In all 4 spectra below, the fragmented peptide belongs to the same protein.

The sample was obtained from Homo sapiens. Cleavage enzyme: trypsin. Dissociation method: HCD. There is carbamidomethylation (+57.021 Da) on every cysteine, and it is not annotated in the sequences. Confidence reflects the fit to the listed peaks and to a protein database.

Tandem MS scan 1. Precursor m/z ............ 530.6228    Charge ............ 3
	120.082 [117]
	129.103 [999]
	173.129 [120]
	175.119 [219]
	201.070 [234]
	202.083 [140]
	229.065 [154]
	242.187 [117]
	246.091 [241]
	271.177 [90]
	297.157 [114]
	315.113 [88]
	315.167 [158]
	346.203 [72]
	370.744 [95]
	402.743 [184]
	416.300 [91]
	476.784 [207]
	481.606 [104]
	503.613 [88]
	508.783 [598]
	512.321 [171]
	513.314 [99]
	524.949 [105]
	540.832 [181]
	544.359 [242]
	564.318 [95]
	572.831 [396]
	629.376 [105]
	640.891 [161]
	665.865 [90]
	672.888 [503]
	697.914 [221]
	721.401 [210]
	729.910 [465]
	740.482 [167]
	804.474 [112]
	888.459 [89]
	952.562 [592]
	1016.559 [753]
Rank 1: MNSLKPDLM[+15.9949]QLRK
ID confidence: 99%
Identified fragments: 129.103: y1-H2O; 202.083: internal NS; 229.065: b2-NH3; 242.187: internal LK; 246.091: b2; 297.157: internal NSL-H2O; 315.113: b3-H2O; 315.167: internal NSL; 346.203: y5++; 370.744: y6-CH4SO++; 402.743: y6++; 416.300: y3; 476.784: y8-CH4SO++; 508.783: y8++; 524.949: prec-NH3+++; 540.832: y9-CH4SO++; 544.359: y4; 564.318: y9-NH3++; 572.831: y9++; 629.376: y10++; 640.891: y11-CH4SO++; 672.888: y11++; 697.914: y12-CH4SO++; 721.401: y12-NH3++; 729.910: y12++; 740.482: y6-CH4SO; 804.474: y6; 952.562: y8-CH4SO; 1016.559: y8

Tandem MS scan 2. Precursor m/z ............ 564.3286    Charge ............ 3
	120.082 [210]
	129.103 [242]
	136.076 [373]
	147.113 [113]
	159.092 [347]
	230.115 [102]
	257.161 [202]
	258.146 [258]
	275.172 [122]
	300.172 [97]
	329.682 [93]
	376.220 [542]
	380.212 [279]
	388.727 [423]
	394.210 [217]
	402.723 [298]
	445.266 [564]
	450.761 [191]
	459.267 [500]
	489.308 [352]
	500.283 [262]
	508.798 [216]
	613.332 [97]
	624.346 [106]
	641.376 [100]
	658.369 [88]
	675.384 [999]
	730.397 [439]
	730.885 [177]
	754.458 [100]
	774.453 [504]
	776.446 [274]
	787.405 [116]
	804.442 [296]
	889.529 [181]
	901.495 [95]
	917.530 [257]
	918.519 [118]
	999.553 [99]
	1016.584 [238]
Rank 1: KIRDQYLVWLTQK
ID confidence: 99%
Identified fragments: 129.103: y1-H2O; 136.076: Y immonium; 147.113: y1; 159.092: W immonium; 230.115: internal TQ; 257.161: b4++; 258.146: y2-NH3; 275.172: y2; 300.172: internal WL; 329.682: y5-NH3++; 376.220: y3; 394.210: b6-NH3++; 402.723: b6++; 459.267: b7++; 489.308: y4; 500.283: b8-NH3++; 508.798: b8++; 624.346: b5-NH3; 641.376: b5; 658.369: b10++; 675.384: y5; 774.453: y6; 776.446: a6; 787.405: b6-NH3; 804.442: b6; 889.529: a7; 917.530: b7; 999.553: b8-NH3; 1016.584: b8

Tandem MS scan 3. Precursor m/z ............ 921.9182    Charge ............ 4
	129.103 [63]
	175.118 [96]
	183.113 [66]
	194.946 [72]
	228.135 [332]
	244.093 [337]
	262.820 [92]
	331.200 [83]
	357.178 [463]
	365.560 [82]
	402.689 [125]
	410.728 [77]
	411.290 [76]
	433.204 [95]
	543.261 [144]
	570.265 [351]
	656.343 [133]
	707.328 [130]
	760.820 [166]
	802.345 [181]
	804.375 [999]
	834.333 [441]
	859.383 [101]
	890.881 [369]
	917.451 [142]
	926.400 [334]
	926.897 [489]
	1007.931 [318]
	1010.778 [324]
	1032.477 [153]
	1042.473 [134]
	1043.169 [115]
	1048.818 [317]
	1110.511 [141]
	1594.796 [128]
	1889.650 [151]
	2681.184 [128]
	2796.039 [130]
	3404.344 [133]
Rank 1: INEWLGIKNETEDQYALM[+15.9949]EDEDDLPHHEER
ID confidence: 99%
Identified fragments: 175.118: y1; 228.135: b2; 244.093: internal NE; 357.178: b3; 402.689: y6++; 433.204: y3; 543.261: b4; 570.265: y4; 656.343: b5; 707.328: y5; 760.820: y12++; 804.375: y6; 834.333: y13++; 890.881: y14++; 917.451: y7; 926.400: y15++; 926.897: y15++ M+1; 1007.931: y16++; 1032.477: y8

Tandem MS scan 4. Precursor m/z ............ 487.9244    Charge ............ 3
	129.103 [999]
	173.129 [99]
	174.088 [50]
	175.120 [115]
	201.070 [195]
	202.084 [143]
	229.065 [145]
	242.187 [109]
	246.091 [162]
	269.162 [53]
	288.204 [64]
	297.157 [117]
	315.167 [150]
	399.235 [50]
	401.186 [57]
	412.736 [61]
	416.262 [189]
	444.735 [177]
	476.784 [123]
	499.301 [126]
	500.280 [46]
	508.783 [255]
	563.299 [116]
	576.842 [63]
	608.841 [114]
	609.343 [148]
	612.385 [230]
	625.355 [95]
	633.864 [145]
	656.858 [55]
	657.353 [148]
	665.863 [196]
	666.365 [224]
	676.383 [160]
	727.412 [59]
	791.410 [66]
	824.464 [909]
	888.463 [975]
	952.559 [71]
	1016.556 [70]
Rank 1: MNSLKPDLM[+15.9949]QLR
ID confidence: 99%
Identified fragments: 174.088: internal NS-CO; 175.120: y1; 202.084: internal NS; 229.065: b2-NH3; 242.187: internal LK; 246.091: b2; 288.204: y2; 297.157: internal NSL-H2O; 315.167: internal NSL; 399.235: y3-NH3; 412.736: y7-CH4SO++; 416.262: y3; 444.735: y7++; 476.784: y8-CH4SO++; 499.301: y4-CH4SO; 508.783: y8++; 563.299: y4; 576.842: y10-CH4SO++; 608.841: y10++; 609.343: y10++ M+1; 612.385: y5-CH4SO; 633.864: y11-CH4SO++; 656.858: y11-H2O++; 657.353: y11-NH3++; 665.863: y11++; 666.365: y11++ M+1; 676.383: y5; 727.412: y6-CH4SO; 791.410: y6; 824.464: y7-CH4SO; 888.463: y7; 952.559: y8-CH4SO; 1016.556: y8

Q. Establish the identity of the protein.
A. Phosphatidylinositol 3-kinase regulatory subunit beta (PIK3R2, O00459).

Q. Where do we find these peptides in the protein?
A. MNSLKPDLMQLR (560-571), MNSLKPDLMQLRK (560-572), KIRDQYLVWLTQK (572-584), INEWLGIKNETEDQYALMEDEDDLPHHEER (591-620).

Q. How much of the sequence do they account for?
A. Sequence coverage: 55/728 residues, 8%.